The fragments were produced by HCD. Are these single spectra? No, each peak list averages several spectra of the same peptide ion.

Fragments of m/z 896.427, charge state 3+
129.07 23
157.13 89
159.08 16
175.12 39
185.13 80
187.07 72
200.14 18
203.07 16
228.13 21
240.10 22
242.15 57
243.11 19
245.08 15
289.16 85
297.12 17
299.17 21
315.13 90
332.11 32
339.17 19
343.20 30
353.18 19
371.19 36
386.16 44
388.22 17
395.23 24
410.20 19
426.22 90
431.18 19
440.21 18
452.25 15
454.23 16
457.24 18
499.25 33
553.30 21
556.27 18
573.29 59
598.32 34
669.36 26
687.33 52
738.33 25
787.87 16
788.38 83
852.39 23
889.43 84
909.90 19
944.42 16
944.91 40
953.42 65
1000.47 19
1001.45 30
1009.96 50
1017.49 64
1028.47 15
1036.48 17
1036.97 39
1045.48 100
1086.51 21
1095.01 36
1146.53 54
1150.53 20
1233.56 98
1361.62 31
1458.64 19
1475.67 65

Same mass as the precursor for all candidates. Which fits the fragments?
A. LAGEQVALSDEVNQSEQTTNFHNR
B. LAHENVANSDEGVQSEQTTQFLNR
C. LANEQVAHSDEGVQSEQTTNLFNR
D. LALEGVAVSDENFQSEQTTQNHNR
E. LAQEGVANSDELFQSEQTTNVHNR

A
The b and y ion matches total 26 for A, 3 for B, 5 for C, 5 for D and 10 for E.

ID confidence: 99%
What each peak is:
175.12: y1+
289.16: y2+
426.22: y3+
573.29: y4+
687.33: y5+
788.38: y6+
889.43: y7+
1017.49: y8+
1146.53: y9+
1233.56: y10+
1361.62: y11+
1475.67: y12+
738.33: y12++
787.87: y13++
852.39: y14++
909.90: y15++
953.42: y16++
1009.96: y17++
1045.48: y18++
1095.01: y19++
185.13: b2+
242.15: b3+
371.19: b4+
499.25: b5+
598.32: b6+
669.36: b7+
556.27: y4-NH3+
1000.47: y8-NH3+
1458.64: y12-NH3+
944.42: y16-H2O++
944.91: y16-NH3++
1001.45: y17-NH3++
1036.48: y18-H2O++
1036.97: y18-NH3++
1086.51: y19-NH3++
1150.53: y20-NH3++
353.18: b4-H2O+
157.13: a2+
343.20: a4+
129.07: int AG
159.08: int GE-CO
187.07: int GE
200.14: int QV-CO
203.07: int SD
228.13: int QV
243.11: int NQ
245.08: int DE
297.12: int GEQ-H2O
299.17: int QVA
315.13: int GEQ
332.11: int SDE
386.16: int AGEQ
431.18: int SDEV